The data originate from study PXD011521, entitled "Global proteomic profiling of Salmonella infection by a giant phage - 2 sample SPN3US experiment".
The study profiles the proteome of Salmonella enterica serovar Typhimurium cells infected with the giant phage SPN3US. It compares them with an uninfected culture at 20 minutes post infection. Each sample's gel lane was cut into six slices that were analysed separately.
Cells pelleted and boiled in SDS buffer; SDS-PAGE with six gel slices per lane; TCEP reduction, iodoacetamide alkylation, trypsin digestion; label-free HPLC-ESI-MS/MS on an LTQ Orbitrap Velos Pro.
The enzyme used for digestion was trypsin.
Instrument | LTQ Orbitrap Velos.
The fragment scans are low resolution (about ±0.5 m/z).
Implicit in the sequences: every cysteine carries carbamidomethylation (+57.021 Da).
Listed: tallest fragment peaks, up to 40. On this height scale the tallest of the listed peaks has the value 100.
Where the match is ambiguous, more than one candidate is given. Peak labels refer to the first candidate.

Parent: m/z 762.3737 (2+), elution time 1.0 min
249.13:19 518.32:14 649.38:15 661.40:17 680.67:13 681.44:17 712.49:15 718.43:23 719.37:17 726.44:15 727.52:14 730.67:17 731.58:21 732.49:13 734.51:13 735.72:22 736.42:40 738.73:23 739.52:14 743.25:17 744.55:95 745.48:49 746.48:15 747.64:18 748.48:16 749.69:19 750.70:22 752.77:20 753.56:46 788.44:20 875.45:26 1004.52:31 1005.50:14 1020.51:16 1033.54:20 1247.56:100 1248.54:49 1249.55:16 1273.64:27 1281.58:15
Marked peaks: y4 = 518.32, y5 = 661.40, y7 = 875.45, y8 = 1004.52, y11 = 1247.56, b6 = 649.38, a2 = 249.13, precursor-H2O^2+ = 753.56, y8 iso1 = 1005.50, y11 iso1 = 1248.54
Matches:
1) YLGGEELTE[Methyl]EEIK (70%)
2) YLGGEELTEE[Methyl]EIK (10%)
3) YLGGEELTEEE[Methyl]IK (10%)
The site of the modification is ambiguous.